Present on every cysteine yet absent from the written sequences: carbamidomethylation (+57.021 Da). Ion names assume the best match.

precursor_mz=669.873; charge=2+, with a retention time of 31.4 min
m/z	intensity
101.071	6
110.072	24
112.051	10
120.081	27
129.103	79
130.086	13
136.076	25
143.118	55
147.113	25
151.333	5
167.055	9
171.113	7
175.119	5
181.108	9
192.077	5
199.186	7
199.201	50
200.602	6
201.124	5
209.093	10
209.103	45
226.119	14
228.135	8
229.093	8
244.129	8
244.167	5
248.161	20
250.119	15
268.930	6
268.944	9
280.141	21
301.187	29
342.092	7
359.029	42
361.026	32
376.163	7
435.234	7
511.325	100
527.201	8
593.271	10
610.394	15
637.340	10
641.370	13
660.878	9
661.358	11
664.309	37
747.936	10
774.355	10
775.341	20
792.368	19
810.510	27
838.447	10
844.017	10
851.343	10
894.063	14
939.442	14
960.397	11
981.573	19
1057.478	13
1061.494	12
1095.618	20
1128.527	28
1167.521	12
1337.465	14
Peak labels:
- 129.103: y1-H2O
- 130.086: y1-NH3
- 147.113: y1
- 226.119: b2-H2O
- 244.129: b2
- 244.167: y2
- 301.187: y3
- 511.325: y5
- 610.394: y6
- 661.358: parent-NH3++
- 810.510: y8
- 981.573: y10
- 1095.618: y11
Best match: DKNGNTVVPLGPK
Posterior probability: 99%
Modified residues: none
Calculated mass: 1337.7303 Da
Share of listed intensity explained: 32%
Order not fixed by the main ion series: D1-K2, G4-N5, T6-V7, P9-L10

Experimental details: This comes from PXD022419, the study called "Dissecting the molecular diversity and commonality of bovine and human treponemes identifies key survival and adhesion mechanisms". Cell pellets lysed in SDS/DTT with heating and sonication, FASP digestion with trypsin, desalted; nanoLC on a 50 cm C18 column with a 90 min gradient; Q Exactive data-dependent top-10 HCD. Experimental condition: organism: Treponema phagedenis; material: cell pellet. The protein sample was treated with trypsin for digestion. Acquired on Q Exactive.